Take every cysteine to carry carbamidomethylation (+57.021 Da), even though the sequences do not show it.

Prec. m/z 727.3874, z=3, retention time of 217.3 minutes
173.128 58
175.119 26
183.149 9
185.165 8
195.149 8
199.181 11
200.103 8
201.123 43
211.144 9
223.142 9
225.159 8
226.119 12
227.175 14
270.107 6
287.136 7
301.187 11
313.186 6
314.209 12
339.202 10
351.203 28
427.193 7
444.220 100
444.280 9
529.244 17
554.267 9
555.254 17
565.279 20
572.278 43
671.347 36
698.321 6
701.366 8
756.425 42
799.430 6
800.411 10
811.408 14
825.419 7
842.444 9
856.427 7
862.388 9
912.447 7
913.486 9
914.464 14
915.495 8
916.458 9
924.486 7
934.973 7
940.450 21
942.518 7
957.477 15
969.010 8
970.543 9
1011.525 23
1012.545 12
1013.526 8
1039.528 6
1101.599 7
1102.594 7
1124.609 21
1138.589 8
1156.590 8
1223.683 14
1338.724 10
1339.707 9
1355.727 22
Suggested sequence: TVILFAHNDLVDK(carb)VQPGDR
Conf.: good
Molecular formula: C96H154N28O30
Monoisotopic mass: 2179.1386 Da
Explained intensity: 53%
Source protein: DNA replication licensing factor MCM4 (MCM4, P33991)
Location: 369-387
Precursor neutral mass: 2179.140 Da
Order not shown by the fragments: T1-V2, L4-D9, P16-D18
Ions assigned: 173.128 is a2; 175.119 is y1; 199.181 is int. IL-CO; 201.123 is b2; 226.119 is int. QP; 227.175 is int. IL; 270.107 is int. PGD; 287.136 is int. DK(carb); 314.209 is b3; 427.193 is y4-NH3; 444.220 is y4; 554.267 is y5-H2O; 555.254 is y5-NH3; 572.278 is y5; 671.347 is y6; 825.419 is y7-NH3; 842.444 is y7; 940.450 is y8-NH3; 957.477 is y8; 1011.525 is b9; 1124.609 is b10; 1223.683 is b11

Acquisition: The sample comes from Homo sapiens. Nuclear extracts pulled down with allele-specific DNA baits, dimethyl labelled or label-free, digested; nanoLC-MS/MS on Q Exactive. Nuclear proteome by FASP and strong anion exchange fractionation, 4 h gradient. Experimental condition: strain: LoVo. Fragmentation by HCD.